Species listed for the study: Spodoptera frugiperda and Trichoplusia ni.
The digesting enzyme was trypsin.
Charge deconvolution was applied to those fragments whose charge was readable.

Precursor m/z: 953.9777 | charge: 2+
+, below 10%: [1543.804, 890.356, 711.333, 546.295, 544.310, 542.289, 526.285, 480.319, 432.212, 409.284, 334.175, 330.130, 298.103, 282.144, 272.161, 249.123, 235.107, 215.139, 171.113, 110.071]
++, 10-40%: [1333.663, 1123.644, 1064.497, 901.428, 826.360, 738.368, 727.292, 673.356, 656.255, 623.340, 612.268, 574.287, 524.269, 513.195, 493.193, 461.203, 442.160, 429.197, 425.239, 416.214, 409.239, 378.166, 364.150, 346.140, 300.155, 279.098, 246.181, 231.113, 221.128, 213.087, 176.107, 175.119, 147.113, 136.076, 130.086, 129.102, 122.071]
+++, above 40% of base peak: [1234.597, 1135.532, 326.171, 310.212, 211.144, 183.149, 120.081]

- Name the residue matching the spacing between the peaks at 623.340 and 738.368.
  With a residue mass of 115.027, aspartate (D) matches the gap of 115.028.

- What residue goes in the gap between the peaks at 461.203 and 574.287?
  That is a gap of 113.084, so it matches leucine or isoleucine (L/I) (residue mass 113.084).

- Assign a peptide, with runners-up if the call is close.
  FTDPLVVAYYDVDYVK
Assignment confidence: high

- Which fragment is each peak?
  147.113 [y1], 246.181 [y2], 524.269 [y4], 623.340 [y5], 738.368 [y6], 901.428 [y7], 1064.497 [y8], 1135.532 [y9], 1234.597 [y10], 1333.663 [y11], 1543.804 [y13], 249.123 [b2], 364.150 [b3], 461.203 [b4], 574.287 [b5], 673.356 [b6], 129.102 [y1-H2O], 130.086 [y1-NH3], 231.113 [b2-H2O], 346.140 [b3-H2O], 221.128 [a2], 546.295 [a5], 171.113 [VA internal], 183.149 [PL-CO internal], 211.144 [PL internal], 213.087 [DP internal], 235.107 [AY internal], 279.098 [YD internal], 310.212 [PLV internal], 326.171 [DPL internal], 330.130 [DVD internal], 334.175 [VAY internal], 378.166 [YDV internal], 409.284 [PLVV internal], 425.239 [DPLV internal], 442.160 [YYD internal], 480.319 [PLVVA internal], 493.193 [YDVD internal], 513.195 [AYYD internal], 120.081 [Imm-F], 136.076 [Imm-Y]

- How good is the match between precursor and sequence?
  By calculation the m/z is 953.9773, which means an error of +0.4 ppm.

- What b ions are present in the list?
  b2, b3, b4, b5 and b6.